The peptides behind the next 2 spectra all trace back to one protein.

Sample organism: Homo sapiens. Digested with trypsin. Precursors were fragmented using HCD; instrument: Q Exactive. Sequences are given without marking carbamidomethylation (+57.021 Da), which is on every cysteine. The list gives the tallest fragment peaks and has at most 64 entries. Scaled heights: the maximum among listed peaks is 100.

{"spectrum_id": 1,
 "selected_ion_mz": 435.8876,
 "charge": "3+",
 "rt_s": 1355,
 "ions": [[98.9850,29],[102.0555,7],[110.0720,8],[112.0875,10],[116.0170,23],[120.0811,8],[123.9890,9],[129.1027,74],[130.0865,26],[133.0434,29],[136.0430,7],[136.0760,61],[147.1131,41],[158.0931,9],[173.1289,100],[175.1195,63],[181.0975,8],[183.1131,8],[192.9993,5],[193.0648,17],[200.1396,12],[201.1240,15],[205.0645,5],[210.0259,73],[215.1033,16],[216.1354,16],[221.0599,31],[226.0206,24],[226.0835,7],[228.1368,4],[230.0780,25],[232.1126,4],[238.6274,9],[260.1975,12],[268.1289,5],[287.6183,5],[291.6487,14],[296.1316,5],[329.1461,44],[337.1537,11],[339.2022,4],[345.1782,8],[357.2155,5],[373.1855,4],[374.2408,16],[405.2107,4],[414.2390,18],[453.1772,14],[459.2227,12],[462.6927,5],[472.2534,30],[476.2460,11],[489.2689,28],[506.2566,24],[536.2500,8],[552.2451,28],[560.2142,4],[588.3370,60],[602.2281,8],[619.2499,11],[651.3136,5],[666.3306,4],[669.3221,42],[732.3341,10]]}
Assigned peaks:
147.1131	y1 +K
260.1975	y2 +I
374.2408	y3 +N
489.2689	y4 +D
588.3370	y5 +V
216.1354	b2 +SK
345.1782	b3 +E
459.2227	b4 +N
619.2499	b5 +C
129.1027	y1-H2O
130.0865	y1-NH3
357.2155	y3-NH3
602.2281	b5-NH3
102.0555	Imm-E
133.0434	Imm-C(cam)
Best match: SKENCVVDNIK (99%)

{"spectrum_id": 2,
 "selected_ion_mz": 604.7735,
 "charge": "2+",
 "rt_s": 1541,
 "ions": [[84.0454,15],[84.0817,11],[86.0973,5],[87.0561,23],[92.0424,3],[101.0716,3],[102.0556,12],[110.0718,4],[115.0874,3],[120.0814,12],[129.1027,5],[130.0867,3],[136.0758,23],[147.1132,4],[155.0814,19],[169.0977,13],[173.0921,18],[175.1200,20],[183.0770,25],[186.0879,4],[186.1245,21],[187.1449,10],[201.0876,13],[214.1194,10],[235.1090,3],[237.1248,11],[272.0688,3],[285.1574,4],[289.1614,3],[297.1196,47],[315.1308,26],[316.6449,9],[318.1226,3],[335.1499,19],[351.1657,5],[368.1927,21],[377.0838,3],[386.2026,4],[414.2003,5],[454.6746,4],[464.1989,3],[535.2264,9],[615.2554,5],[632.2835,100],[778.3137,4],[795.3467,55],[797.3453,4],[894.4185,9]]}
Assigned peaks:
175.1200	y1 +R
335.1499	y2 +C
464.1989	y3 +E
535.2264	y4 +A
632.2835	y5 +P
316.6449	y5^2
795.3467	y6 +Y
894.4185	y7 +V
201.0876	b2 +EA
315.1308	b3 +N
414.2003	b4 +V
318.1226	y2-NH3
615.2554	y5-NH3
778.3137	y6-NH3
183.0770	b2-H2O
297.1196	b3-H2O
102.0556	a1
173.0921	a2
386.2026	a4
169.0977	internal PA
186.0879	internal AN
186.1245	internal NV-CO
214.1194	internal NV
285.1574	internal ANV
84.0454	Imm-E-H2O
87.0561	Imm-N
136.0758	Imm-Y
Best match: EANVYPAECR (99%)

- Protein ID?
  DNA-directed RNA polymerase I subunit RPA2 (POLR1B, Q9H9Y6).

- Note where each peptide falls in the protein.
  EANVYPAECR (95-104), SKENCVVDNIK (843-853).

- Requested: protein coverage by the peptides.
  21 of the 1135 residues, or 2%.